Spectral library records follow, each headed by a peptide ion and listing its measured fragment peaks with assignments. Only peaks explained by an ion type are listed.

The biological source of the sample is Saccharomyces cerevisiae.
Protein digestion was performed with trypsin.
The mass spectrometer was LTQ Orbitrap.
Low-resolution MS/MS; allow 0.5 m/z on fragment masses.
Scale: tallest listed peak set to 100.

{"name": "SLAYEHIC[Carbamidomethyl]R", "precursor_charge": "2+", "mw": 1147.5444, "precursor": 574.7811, "mz": [175.08, 293.35, 335.13, 439.55, 448.29, 474.76, 566.21, 585.50, 586.44, 714.48, 715.45, 814.40, 877.69, 948.60], "intensity": [9, 10, 12, 31, 9, 69, 100, 20, 10, 49, 12, 18, 11, 14], "ann": ["y1", "y4(2+)", "y2", "y6(2+)", "y3", "y7(2+)", "precursor-H2O(2+)", "y4", "y4+i", "y5", "y5+i", "b7", "y6", "y7"]}
Match confidence: 0.99

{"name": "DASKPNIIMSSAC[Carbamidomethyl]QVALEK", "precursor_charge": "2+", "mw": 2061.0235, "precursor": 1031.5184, "mz": [389.18, 460.42, 670.49, 687.44, 708.57, 726.59, 822.52, 831.27, 839.50, 847.40, 894.97, 918.59, 919.57, 938.71, 970.58, 974.35, 987.55, 1005.42, 1006.60, 1057.73, 1092.51, 1093.69, 1144.79, 1215.64, 1223.61, 1224.65, 1336.71, 1337.76, 1449.95, 1503.74, 1563.97, 1564.78, 1602.73, 1603.80, 1642.87, 1660.83, 1661.90, 1673.79, 1674.80, 1786.78, 1787.86], "intensity": [7, 8, 4, 6, 5, 9, 4, 12, 14, 5, 7, 13, 5, 26, 19, 97, 4, 20, 6, 6, 33, 14, 6, 5, 51, 28, 44, 36, 6, 5, 5, 5, 7, 7, 4, 100, 80, 6, 7, 9, 5], "ann": ["y3", "y4", "y6-NH3", "y6", "b7-H2O", "b7", "b8-NH3", "y15(2+)", "b8", "y7", "y16(2+)", "y8", "y8+i", "y17(2+)", "b9", "y18(2+)", "y9-H2O", "y9", "y9+i", "b10", "y10", "y10+i", "b11", "b12", "y11", "y11+i", "y12", "y12+i", "y13", "b14", "y14", "y14+i", "b15", "b15+i", "y15-H2O", "y15", "y15+i", "b16", "b16+i", "b17", "b17+i"]}
Match confidence: 0.99

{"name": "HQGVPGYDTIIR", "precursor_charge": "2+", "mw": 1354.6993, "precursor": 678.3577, "mz": [248.32, 249.28, 266.28, 288.18, 305.30, 323.27, 394.37, 422.33, 467.93, 502.48, 600.99, 609.93, 617.49, 669.35, 854.39, 934.54, 935.64, 1033.70, 1090.66, 1091.69, 1181.66, 1201.81, 1218.61], "intensity": [3, 5, 7, 2, 3, 3, 5, 22, 9, 12, 9, 3, 3, 20, 6, 100, 3, 4, 49, 4, 2, 3, 5], "ann": ["b2-H2O", "b2-NH3", "b2", "y2", "b3-H2O", "b3", "a4", "b4", "y8(2+)", "y4", "y11-H2O(2+)", "y11(2+)", "y5", "precursor-H2O(2+)", "b8", "y8", "y8+i", "y9", "y10", "y10+i", "b11", "y11-NH3", "y11"]}
Match confidence: 0.99